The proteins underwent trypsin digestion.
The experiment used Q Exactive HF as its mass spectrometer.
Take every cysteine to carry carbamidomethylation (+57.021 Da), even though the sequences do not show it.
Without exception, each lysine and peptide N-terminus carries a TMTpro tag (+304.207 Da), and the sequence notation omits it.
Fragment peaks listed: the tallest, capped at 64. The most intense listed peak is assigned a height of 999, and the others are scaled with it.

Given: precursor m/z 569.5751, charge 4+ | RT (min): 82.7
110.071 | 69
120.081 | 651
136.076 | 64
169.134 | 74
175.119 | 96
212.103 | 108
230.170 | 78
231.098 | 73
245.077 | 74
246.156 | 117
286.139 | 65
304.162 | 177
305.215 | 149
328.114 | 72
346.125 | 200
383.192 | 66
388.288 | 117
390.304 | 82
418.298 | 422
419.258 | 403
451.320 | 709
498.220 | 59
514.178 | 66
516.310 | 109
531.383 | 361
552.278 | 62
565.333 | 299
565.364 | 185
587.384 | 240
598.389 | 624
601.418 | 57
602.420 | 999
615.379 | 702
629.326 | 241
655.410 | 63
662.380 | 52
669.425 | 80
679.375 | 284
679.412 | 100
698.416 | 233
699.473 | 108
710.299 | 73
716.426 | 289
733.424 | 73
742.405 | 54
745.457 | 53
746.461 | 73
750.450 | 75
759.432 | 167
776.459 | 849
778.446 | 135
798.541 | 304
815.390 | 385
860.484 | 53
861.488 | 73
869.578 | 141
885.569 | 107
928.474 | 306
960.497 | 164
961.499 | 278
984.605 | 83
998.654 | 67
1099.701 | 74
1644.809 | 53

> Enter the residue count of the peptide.
Number of residues: 16.

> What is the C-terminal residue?
K, that is, lysine.

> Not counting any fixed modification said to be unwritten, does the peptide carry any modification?
No modifications to list.

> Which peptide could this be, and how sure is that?
1) LIAPVADDETAVPNNK [confident]

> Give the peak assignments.
451.320,y_1
565.364,y_2
679.412,y_3
776.459,y_4
418.298,b_1
531.383,b_2
602.420,b_3
699.473,b_4
798.541,b_5
869.578,b_6
984.605,b_7
662.380,y_3-NH3
759.432,y_4-NH3
390.304,a_1
286.139,int VAD
328.114,int DET-H2O
346.125,int DET
383.192,int PVAD
498.220,int PVADD
305.215,intact tag

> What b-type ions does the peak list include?
b1, b2, b3, b4, b5, b6 and b7.

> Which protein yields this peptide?
L-lactate dehydrogenase B chain (Ldhb, P42123), residues 8 to 23.

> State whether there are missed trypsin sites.
Count: 0.